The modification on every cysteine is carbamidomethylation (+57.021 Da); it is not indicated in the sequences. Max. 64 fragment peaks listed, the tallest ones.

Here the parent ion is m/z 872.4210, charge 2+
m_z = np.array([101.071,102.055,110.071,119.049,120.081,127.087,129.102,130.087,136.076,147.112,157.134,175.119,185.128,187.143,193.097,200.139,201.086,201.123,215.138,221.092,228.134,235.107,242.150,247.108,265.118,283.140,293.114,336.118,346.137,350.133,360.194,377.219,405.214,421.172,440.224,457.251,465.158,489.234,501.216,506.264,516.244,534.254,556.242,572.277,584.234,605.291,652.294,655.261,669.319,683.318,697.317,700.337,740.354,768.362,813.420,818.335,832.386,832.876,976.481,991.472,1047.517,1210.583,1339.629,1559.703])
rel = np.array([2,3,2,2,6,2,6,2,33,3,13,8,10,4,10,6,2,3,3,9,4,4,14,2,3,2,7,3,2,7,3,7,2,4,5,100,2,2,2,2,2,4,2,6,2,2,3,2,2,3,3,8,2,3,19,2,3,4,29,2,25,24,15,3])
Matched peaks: 175.119 (y1 +R) | 360.194 (y3 +GQ) | 457.251 (y4 +P) | 572.277 (y5 +D) | 700.337 (y6 +Q) | 813.420 (y7 +L) | 976.481 (y8 +Y) | 1047.517 (y9 +A) | 1210.583 (y10 +Y) | 1339.629 (y11 +E) | 1559.703 (y13 +GY) | 185.128 (b2 +AL) | 242.150 (b3 +G) | 405.214 (b4 +Y) | 534.254 (b5 +E) | 697.317 (b6 +Y) | 768.362 (b7 +A) | 440.224 (y4-NH3) | 516.244 (b5-H2O) | 157.134 (a2) | 377.219 (a4) | 669.319 (a6) | 193.097 (internal GY-CO) | 221.092 (internal GY) | 235.107 (internal YA) | 265.118 (internal YE-CO) | 283.140 (internal PGQ) | 293.114 (internal YE) | 350.133 (internal GYE) | 101.071 (imm Q) | 102.055 (imm E) | 136.076 (imm Y)
Call: ALGYEYAYLQDPGQR
Confidence: 0.99
Molecular formula: C79H114N20O25
Calculated monoisotopic mass: 1742.8264 Da
Explained intensity: 81%
Source protein: Tyrosinase (tyr, A0A8M1PAD4)
Organism: Danio rerio
Stretches of unproven order: A1-L2, G13-Q14

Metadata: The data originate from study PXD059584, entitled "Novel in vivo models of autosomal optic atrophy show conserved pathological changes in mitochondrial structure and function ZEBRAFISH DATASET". The sample analysed here came from Danio rerio. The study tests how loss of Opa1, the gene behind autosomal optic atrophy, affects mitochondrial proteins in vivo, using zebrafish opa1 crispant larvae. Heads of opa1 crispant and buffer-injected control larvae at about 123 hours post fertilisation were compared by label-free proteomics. Proteins were subjected to digestion with trypsin. The mass spectrometer was Q Exactive. The software merged each recognised isotope cluster into one peak at charge 1.